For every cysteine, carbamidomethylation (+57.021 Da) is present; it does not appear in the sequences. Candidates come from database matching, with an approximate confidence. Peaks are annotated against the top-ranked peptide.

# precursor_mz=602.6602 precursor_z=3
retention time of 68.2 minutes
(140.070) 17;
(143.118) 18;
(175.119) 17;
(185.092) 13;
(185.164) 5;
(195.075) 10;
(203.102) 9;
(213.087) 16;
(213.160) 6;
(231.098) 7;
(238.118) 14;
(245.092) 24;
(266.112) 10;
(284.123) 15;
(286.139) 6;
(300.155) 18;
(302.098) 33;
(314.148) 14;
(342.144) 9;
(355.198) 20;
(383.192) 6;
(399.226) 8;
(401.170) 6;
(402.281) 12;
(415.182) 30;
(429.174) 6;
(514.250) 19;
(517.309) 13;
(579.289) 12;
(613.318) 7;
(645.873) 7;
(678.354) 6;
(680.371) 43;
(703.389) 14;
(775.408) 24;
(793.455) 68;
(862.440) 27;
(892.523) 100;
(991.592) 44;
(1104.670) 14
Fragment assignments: 175.119 -> y1, 185.164 -> int. LV-CO, 203.102 -> a2, 213.087 -> b2-H2O, 213.160 -> int. LV, 231.098 -> b2, 284.123 -> b3-H2O, 286.139 -> int. AVD, 300.155 -> int. GEL, 302.098 -> int. DGE, 383.192 -> b4-H2O, 399.226 -> int. GELV, 402.281 -> y3, 415.182 -> int. DGEL, 517.309 -> y4, 645.873 -> y11^2, 680.371 -> y5, 703.389 -> y12^2, 793.455 -> y6, 892.523 -> y7, 991.592 -> y8, 1104.670 -> y9
Interpretation: ETAVDGELVVLYDVKR - almost certain, 99%
Monoisotopic mass: 1804.9571 Da
Intensity explained: 66%
Protein match: Inter-alpha-trypsin inhibitor heavy chain H2 (ITIH2, P19823)
Location: 266-281
Protein's organism: Homo sapiens
Precursor neutral mass: 1804.959 Da
Residues the ladder does not order: E1-T2, A3-V4, G6-E7, V14-K15

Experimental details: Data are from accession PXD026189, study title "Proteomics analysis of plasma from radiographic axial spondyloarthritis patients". Sample source (organism): Homo sapiens. Recorded for this sample: material: depleted plasma; treatment: adalimumab; clinical group: axial spondyloarthritis, non-responder. Proteins were cut into peptides with trypsin. Run on Q Exactive HF.